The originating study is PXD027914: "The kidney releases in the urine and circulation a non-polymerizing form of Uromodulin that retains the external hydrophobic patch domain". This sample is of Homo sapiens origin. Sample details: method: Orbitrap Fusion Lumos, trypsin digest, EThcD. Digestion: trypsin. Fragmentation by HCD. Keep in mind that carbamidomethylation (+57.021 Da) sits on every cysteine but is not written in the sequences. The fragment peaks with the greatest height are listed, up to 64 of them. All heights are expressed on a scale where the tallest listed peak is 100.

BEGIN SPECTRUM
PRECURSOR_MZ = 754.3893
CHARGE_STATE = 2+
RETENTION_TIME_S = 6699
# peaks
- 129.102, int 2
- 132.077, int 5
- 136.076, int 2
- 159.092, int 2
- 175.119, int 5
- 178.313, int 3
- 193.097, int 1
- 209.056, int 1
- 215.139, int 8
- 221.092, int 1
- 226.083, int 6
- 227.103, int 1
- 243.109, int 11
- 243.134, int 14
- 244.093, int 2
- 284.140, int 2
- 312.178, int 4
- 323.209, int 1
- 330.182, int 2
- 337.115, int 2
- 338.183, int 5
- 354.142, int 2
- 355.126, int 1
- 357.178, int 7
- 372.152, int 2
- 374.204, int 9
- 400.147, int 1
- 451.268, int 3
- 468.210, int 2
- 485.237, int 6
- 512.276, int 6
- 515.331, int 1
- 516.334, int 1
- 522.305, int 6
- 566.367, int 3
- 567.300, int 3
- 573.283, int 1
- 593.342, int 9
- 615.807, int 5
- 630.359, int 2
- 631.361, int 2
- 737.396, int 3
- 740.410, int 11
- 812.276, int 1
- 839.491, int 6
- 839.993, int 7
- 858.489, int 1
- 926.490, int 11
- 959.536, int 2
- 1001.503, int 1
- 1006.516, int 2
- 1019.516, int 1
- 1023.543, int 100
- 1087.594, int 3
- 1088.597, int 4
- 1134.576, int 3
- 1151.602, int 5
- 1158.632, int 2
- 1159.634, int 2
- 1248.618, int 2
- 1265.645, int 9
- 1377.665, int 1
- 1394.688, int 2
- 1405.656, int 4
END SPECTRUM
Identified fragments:
175.119 → y1 +R
338.183 → y2 +Y
451.268 → y3 +I
522.305 → y4 +A
593.342 → y5 +A
740.410 → y6 +F
926.490 → y7 +W
1023.543 → y8 +P
512.276 → y8++
1151.602 → y9 +Q
1265.645 → y10 +N
1394.688 → y11 +E
243.134 → b2 +IE
357.178 → b3 +N
485.237 → b4 +Q
1006.516 → y8-NH3
1134.576 → y9-NH3
1248.618 → y10-NH3
1377.665 → y11-NH3
468.210 → b4-NH3
215.139 → a2
226.083 → internal EN-H2O
243.109 → internal NQ
244.093 → internal EN
284.140 → internal PW
354.142 → internal ENQ-H2O
372.152 → internal ENQ
573.283 → internal PWFAA
136.076 → immonium Y
159.092 → immonium W
Leading candidate: IENQPWFAAIYR 0.99
Modified residues: none | Matched intensity: 73% | Bond coverage: 11 of 11 | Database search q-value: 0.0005 | Protein match: Urokinase-type plasminogen activator (PLAU, P00749) | Protein positions: 187-198 | Neutral mass: 1506.764 Da | Termini: one end was not made by the enzyme | Residues the ladder does not order: none